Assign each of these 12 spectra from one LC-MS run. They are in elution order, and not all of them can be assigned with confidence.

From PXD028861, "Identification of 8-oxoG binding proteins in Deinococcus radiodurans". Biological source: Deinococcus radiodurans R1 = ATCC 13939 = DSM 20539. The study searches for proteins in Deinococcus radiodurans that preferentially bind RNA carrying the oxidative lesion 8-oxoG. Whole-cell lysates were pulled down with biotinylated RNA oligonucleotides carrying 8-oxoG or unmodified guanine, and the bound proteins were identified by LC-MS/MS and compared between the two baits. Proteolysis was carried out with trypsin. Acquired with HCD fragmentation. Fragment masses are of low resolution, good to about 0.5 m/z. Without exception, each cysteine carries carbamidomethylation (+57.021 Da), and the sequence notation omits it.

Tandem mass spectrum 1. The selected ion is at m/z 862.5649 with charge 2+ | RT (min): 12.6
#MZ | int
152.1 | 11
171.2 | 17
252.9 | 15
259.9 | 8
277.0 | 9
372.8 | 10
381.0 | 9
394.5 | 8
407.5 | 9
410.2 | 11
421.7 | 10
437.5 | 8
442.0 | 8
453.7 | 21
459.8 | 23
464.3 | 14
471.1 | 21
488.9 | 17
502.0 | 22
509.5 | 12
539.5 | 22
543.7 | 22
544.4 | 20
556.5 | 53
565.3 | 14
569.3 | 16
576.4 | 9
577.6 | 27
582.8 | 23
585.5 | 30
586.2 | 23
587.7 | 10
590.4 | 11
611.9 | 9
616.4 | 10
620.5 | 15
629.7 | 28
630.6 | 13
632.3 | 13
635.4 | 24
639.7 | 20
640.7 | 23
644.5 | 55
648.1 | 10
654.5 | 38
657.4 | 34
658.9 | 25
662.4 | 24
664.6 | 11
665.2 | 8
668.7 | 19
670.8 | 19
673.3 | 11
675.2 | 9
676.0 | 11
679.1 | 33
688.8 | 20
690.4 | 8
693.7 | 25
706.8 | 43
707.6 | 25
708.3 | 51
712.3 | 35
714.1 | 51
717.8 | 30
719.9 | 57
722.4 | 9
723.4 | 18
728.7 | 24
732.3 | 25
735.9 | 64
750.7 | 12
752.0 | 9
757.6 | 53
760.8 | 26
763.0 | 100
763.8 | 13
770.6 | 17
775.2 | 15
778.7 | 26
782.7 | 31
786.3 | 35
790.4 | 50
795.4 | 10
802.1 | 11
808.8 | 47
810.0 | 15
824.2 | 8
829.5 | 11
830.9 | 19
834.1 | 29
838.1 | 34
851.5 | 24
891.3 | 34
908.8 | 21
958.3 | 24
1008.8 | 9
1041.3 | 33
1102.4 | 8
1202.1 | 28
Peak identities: -
Best hit: unassigned
Observed mass: 1723.115 Da

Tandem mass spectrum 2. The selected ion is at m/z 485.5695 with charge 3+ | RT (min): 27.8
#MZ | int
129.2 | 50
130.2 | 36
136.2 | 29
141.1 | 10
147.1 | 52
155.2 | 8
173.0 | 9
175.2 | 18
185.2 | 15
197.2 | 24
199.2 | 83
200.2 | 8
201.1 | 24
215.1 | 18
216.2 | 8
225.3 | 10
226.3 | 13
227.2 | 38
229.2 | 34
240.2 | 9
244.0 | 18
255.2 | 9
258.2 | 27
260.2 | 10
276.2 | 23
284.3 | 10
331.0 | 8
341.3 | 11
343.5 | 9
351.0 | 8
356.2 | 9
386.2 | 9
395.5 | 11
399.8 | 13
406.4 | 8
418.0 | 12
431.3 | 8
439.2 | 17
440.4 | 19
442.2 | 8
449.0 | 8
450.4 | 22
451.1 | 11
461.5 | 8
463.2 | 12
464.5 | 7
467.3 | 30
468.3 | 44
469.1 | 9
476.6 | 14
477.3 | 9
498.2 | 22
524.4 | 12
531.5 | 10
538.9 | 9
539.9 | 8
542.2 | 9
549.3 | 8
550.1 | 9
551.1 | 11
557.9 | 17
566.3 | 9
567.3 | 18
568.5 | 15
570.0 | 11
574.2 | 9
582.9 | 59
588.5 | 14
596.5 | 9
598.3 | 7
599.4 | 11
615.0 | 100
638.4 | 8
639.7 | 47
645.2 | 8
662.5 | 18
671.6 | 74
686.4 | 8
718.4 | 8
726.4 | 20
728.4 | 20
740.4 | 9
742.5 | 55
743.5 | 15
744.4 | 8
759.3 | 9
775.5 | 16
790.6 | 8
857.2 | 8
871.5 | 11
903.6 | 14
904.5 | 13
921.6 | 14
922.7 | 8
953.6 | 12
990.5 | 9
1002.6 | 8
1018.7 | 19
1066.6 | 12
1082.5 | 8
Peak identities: y1 +K = 147.1; y2 +E = 276.2; y3 +Y = 439.2; y4 +Q = 567.3; y8++ = 557.9; y9++ +N = 615.0; y10++ +L = 671.6; b2 +IL = 227.2; b3 +N = 341.3; y1-H2O = 129.2; y2-H2O = 258.2; a2 = 199.2; imm Y = 136.2
Best hit: ILNEM[+15.9949]RDQYEK
Match confidence: strong, 95%
Molecular formula: C61H99N17O22S; Share of listed intensity explained: 31%; Observed mass: 1453.687 Da

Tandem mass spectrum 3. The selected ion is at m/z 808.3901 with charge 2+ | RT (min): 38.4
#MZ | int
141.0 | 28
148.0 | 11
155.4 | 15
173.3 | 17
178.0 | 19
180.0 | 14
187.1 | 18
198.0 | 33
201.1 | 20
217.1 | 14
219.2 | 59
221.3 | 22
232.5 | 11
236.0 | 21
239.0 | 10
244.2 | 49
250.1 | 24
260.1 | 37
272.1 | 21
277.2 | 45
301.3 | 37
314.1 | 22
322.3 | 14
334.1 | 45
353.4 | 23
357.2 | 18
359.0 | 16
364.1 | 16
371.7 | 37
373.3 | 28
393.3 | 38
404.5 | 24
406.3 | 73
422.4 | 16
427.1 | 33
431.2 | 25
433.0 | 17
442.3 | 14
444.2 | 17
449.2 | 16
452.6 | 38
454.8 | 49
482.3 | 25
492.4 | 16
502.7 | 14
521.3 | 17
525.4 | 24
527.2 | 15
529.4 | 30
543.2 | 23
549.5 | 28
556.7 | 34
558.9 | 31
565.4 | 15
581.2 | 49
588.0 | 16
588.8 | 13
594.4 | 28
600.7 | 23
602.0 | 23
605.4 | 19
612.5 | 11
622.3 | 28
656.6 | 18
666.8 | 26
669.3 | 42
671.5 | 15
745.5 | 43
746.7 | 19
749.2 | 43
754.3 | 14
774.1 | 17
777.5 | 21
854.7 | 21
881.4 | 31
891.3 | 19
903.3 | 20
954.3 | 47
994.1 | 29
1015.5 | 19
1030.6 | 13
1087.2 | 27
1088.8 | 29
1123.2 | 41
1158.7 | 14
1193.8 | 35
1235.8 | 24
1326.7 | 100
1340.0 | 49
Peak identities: -
Best hit: unknown
Observed mass: 1614.766 Da

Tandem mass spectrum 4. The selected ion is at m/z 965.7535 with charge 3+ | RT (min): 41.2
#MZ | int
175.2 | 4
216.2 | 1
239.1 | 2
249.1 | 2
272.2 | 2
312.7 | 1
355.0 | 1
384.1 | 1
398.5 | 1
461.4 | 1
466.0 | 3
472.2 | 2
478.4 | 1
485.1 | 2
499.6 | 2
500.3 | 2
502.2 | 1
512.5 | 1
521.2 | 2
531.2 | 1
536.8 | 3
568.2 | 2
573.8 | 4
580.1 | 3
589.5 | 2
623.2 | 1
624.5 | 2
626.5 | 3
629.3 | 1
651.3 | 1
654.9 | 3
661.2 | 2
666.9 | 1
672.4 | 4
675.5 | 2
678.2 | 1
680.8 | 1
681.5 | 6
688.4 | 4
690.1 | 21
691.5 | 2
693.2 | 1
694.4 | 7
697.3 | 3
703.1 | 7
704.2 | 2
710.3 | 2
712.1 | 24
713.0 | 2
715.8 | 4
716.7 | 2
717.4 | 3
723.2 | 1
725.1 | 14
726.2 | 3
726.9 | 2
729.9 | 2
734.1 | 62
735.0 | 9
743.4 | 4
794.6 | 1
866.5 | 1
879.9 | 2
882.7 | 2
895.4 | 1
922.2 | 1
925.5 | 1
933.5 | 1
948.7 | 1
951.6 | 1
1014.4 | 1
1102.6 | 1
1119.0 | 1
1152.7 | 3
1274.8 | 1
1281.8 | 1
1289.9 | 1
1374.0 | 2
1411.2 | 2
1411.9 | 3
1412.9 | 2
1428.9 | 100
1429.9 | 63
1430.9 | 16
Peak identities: -
Best hit: none found
Observed mass: 2894.239 Da

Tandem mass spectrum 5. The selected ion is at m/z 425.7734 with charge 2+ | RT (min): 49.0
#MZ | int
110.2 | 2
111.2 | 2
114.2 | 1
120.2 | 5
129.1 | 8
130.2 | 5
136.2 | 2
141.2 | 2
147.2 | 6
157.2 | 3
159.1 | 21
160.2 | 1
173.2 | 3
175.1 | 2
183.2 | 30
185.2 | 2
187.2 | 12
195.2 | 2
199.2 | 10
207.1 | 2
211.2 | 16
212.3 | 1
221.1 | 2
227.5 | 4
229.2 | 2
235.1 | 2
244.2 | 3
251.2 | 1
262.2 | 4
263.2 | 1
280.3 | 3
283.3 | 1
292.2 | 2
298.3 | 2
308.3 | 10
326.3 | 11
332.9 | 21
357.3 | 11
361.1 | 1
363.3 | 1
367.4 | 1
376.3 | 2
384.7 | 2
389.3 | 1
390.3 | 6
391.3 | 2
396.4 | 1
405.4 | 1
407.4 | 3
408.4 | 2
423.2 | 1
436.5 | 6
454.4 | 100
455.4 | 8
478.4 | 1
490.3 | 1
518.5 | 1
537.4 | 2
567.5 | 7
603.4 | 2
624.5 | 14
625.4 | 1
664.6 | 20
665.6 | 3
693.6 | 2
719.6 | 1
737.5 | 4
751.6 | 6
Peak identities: y1 +K = 147.2; y3 +PL = 357.3; y4 +P = 454.4; y5 +L = 567.5; y6 +P = 664.6; y6++ = 332.9; y7 +S = 751.6; y7++ = 376.3; b2 +VS = 187.2; y1-H2O = 129.1; a2 = 159.1; y4 isotope = 455.4; y6 isotope = 665.6
Best hit: VSPLPPLK
Match confidence: strong, 95%
Molecular formula: C41H71N9O10; Share of listed intensity explained: 53%; Protein match: DUF4403 family protein (DR_2599, Q9RR95); Protein positions: 268-275; Observed mass: 849.532 Da

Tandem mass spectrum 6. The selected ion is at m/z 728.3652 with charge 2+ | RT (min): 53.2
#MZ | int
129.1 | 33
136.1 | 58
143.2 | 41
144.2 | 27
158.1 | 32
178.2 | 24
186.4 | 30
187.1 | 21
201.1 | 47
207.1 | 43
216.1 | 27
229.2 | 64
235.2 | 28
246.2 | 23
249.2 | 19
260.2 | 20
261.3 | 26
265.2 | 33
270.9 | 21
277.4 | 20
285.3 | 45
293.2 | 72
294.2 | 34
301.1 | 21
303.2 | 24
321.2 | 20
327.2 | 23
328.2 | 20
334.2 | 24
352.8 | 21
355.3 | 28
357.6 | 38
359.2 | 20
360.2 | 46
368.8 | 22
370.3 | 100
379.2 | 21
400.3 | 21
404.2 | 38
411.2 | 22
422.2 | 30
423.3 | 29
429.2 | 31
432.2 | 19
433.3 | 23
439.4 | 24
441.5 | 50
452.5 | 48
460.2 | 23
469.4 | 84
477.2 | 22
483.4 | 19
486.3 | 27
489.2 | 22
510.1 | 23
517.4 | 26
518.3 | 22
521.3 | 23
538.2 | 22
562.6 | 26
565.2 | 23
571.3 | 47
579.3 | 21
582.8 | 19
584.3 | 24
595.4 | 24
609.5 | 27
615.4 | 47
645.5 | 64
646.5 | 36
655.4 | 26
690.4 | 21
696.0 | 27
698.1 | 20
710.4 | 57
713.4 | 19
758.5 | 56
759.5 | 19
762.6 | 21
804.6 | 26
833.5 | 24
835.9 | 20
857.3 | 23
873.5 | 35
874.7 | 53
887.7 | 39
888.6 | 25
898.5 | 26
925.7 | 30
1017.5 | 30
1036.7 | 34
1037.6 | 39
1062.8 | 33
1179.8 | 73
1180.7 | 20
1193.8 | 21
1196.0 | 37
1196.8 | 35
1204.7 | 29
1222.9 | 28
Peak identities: -
Best hit: no confident match
Observed mass: 1454.716 Da

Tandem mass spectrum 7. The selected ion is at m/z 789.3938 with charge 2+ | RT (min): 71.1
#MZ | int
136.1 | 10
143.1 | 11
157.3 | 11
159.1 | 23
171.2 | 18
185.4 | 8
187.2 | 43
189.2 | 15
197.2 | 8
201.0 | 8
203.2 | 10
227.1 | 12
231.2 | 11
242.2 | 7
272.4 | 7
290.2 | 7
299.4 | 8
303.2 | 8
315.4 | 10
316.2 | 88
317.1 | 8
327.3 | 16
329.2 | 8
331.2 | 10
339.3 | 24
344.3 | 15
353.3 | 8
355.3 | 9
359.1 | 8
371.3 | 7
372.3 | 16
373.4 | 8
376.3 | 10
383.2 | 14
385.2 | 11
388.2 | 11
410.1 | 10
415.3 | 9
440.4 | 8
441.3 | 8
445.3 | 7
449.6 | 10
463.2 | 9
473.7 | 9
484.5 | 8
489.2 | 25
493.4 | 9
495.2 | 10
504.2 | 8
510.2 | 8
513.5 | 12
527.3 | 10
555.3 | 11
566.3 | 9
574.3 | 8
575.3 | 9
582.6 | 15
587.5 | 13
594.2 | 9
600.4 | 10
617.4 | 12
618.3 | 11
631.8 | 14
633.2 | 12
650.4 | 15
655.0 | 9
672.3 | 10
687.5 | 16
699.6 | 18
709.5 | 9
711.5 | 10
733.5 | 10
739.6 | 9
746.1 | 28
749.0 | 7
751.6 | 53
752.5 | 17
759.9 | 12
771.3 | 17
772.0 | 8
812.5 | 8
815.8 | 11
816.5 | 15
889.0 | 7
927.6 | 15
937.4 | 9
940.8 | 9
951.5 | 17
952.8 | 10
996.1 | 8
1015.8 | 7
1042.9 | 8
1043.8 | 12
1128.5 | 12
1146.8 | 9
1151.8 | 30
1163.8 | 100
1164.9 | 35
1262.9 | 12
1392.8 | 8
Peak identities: y5 = 463.2; y12 = 1163.8; y12++ = 582.6; y13 +V = 1262.9; b2 +DA = 187.2; b3 +E = 316.2; b4 +V = 415.3; y4-H2O = 344.3; y5-H2O = 445.3; a2 = 159.1; a5 = 484.5; y12 isotope = 1164.9
Best hit: DAEVPATGFNLTGTGK
Match confidence: weak, 40%
Observed mass: 1576.773 Da

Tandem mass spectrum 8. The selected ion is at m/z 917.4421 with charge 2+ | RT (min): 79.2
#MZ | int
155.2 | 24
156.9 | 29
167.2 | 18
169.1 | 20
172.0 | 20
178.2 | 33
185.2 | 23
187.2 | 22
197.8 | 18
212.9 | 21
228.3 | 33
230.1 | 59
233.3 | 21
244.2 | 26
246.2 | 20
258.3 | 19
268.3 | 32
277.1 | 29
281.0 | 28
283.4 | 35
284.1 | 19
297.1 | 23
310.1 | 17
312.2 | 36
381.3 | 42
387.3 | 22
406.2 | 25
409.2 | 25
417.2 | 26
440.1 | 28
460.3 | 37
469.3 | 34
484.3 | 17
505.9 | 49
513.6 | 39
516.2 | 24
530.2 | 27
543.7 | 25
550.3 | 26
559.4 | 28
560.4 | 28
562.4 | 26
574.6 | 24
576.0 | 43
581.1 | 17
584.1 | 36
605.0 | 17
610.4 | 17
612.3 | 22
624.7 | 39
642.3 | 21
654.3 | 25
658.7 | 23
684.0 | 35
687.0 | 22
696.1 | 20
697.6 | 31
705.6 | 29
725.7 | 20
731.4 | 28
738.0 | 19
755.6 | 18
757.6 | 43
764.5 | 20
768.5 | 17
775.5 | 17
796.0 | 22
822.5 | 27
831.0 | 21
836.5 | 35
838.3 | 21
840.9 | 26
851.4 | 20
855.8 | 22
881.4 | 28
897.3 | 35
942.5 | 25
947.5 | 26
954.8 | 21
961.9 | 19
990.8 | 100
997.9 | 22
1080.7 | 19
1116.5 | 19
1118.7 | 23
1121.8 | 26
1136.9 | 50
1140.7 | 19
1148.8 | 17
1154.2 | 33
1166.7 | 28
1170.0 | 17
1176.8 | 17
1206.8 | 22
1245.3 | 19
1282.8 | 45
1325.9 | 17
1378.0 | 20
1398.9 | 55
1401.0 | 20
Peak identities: -
Best hit: not identified
Observed mass: 1832.870 Da

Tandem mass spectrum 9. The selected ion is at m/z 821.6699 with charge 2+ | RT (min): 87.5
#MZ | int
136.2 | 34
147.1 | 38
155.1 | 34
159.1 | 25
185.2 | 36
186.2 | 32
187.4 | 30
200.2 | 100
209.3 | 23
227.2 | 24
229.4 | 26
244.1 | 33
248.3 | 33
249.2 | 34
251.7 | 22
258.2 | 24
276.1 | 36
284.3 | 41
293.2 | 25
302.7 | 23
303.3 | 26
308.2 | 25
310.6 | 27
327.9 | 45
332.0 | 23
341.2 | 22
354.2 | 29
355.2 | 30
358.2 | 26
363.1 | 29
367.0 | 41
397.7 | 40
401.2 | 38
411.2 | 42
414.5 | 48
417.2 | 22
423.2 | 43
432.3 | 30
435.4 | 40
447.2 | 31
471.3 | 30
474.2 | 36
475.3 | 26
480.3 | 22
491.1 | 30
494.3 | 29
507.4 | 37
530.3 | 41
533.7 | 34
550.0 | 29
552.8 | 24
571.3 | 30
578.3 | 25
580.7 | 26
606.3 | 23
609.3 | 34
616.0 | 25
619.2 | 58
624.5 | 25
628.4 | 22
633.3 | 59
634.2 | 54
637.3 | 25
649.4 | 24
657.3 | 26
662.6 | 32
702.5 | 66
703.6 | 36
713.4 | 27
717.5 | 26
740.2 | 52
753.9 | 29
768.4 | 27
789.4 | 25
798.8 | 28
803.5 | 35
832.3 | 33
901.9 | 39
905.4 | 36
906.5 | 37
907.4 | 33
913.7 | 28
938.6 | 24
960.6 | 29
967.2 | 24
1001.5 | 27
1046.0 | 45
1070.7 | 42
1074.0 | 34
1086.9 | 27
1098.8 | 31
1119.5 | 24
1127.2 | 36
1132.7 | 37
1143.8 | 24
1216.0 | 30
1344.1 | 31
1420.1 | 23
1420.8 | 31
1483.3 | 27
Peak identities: -
Best hit: no reliable match
Observed mass: 1641.325 Da

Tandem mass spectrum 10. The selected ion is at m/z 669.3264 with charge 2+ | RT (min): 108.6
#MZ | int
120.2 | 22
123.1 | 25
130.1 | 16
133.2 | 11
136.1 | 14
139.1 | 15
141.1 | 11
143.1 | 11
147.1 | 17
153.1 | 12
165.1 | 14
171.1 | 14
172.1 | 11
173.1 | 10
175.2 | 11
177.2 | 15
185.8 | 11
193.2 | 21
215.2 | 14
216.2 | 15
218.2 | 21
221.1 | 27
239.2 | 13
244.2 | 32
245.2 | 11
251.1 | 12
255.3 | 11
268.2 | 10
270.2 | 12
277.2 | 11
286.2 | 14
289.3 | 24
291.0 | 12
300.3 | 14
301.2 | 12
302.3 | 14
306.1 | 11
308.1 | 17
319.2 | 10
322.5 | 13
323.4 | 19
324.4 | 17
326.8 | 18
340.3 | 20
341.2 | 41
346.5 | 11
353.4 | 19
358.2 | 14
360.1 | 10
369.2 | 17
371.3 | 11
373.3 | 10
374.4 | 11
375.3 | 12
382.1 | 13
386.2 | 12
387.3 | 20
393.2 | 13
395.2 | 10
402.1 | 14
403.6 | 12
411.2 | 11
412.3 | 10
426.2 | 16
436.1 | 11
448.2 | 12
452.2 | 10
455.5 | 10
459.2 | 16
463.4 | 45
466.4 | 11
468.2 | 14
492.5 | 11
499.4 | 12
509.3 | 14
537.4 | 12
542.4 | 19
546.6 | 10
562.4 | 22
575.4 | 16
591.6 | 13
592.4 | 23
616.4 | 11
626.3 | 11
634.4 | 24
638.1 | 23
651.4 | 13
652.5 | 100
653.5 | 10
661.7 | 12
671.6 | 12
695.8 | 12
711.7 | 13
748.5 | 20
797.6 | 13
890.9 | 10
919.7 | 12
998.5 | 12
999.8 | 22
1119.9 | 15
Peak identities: -
Best hit: no confident match
Observed mass: 1336.638 Da

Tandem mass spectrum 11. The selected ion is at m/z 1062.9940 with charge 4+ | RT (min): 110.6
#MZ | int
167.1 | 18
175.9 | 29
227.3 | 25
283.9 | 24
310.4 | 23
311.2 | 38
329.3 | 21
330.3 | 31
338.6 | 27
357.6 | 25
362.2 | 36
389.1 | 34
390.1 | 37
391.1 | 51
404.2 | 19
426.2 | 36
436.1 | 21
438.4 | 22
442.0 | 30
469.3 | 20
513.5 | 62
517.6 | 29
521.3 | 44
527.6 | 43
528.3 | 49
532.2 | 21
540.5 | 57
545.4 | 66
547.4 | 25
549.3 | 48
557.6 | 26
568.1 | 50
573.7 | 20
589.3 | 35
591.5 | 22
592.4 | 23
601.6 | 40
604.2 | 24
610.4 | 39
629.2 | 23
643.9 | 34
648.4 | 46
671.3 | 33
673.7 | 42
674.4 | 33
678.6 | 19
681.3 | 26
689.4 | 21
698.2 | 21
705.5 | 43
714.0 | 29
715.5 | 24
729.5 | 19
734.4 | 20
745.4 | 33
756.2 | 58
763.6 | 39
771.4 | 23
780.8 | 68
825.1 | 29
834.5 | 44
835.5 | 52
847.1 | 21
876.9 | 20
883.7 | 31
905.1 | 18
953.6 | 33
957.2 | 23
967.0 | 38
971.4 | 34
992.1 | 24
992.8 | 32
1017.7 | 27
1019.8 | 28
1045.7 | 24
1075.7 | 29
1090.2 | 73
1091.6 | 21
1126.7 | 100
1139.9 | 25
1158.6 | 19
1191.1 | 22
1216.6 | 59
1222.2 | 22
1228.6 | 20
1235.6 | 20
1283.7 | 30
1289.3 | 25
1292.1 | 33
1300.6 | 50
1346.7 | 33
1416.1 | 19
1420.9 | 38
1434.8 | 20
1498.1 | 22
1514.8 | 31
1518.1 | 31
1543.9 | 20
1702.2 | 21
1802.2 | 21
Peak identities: -
Best hit: no peptide assigned
Observed mass: 4247.947 Da

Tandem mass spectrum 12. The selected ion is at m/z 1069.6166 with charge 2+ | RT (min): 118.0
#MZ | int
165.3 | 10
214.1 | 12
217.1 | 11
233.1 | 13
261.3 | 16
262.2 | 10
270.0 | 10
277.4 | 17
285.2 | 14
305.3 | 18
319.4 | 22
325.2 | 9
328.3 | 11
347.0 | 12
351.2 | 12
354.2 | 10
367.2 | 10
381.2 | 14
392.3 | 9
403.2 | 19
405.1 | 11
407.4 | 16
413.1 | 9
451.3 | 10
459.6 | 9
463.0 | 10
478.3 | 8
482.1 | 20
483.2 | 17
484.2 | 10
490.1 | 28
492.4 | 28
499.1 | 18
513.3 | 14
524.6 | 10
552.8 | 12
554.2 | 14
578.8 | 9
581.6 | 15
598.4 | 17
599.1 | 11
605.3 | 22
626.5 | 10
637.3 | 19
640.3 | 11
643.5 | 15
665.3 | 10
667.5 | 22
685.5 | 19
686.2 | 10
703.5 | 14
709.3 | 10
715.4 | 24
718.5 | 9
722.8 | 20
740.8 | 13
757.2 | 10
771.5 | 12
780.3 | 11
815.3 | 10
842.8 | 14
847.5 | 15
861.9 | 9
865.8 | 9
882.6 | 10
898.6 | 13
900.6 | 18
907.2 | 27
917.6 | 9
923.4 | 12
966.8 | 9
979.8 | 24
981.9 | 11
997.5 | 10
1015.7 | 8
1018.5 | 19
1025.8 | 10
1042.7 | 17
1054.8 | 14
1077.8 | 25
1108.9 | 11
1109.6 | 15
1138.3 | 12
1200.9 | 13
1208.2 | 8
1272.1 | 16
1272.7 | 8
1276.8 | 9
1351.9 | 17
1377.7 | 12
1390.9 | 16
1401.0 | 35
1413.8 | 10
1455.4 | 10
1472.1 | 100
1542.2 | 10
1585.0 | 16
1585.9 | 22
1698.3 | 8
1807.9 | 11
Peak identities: y8 = 882.6; y9 +P = 979.8; y10 +E = 1108.9; y11 +Y = 1272.1; y12 +E = 1401.0; y13 +A = 1472.1; y14 +L = 1585.0; y15 +I = 1698.3; b7 = 667.5; b13-H2O = 1351.9
Best hit: LGAQAILAEYEPLPALVTLR
Match confidence: moderate, 70%
Observed mass: 2137.219 Da